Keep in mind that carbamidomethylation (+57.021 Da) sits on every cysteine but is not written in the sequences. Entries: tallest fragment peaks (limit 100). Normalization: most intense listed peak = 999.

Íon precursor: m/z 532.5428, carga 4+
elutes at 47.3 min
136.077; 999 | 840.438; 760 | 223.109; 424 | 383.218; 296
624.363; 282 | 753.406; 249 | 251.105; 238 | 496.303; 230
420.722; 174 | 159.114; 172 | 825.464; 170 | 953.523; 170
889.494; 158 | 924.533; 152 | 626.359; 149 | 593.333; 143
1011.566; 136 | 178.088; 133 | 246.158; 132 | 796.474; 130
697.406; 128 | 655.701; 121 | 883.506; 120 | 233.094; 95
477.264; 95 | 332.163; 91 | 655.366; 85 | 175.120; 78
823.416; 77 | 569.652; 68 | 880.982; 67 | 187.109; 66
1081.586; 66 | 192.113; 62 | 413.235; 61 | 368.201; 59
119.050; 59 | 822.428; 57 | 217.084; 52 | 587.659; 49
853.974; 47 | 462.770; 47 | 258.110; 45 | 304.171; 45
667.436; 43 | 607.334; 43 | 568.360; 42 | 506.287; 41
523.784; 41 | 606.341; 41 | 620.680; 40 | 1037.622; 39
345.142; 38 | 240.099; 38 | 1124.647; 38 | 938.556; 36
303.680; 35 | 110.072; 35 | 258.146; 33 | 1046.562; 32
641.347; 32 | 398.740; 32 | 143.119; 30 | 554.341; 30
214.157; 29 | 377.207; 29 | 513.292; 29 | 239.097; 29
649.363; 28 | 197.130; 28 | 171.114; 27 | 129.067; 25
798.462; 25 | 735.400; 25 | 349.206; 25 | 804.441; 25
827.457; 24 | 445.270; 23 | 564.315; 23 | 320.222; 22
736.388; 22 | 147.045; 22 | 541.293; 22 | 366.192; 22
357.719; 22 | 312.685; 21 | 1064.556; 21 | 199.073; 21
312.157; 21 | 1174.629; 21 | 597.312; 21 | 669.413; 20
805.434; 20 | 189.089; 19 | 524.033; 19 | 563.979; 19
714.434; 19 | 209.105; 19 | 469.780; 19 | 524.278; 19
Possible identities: {"YSVALRNLEQISEQIHAR": "confident"}
Modified residues: none; Molecular formula: C92H151N29O29; Theoretical neutral mass: 2126.1232 Da; Protein match: SH3 domain-binding protein 5-like (SH3BP5L, Q7L8J4); Position in protein: 257-274
Matched peaks:
ion	m/z
Imm-H	110.07
Imm-Y	136.08
internal VA-CO	143.12
internal SV-CO	159.11
internal VA	171.11
y1	175.12
internal SV	187.11
internal SE-CO	189.09
y3(2+)	192.11
internal SE-H2O	199.07
internal HA	209.11
internal SE	217.08
a2	223.11
b2-H2O	233.09
internal EQ-H2O	240.10
y2	246.16
b2	251.11
internal EQ	258.11
internal SVA	258.15
y5-NH3(2+)	304.17
y5(2+)	312.69
b3-H2O	332.16
internal SEQ	345.14
y3-NH3	366.19
y6-H2O(2+)	368.20
y6(2+)	377.21
y3	383.22
y7(2+)	420.72
y8(2+)	477.26
y4	496.30
b9(2+)	523.78
y9(2+)	541.29
y14(3+)	569.65
y15(3+)	593.33
y5-NH3	607.33
y5	624.36
y16(3+)	626.36
y17(3+)	655.37
y17(3+) isotope	655.70
y6-H2O	735.40
y6	753.41
b7	804.44
y7-H2O	822.43
y7-NH3	823.42
y7	840.44
y14(2+)	853.97
y15-NH3(2+)	880.98
y15(2+)	889.49
y8	953.52
b9	1046.56
y9-NH3	1064.56
y9	1081.59
b10	1174.63

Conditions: Sample source (organism): Homo sapiens. Protease: trypsin. Peptides were fragmented with HCD.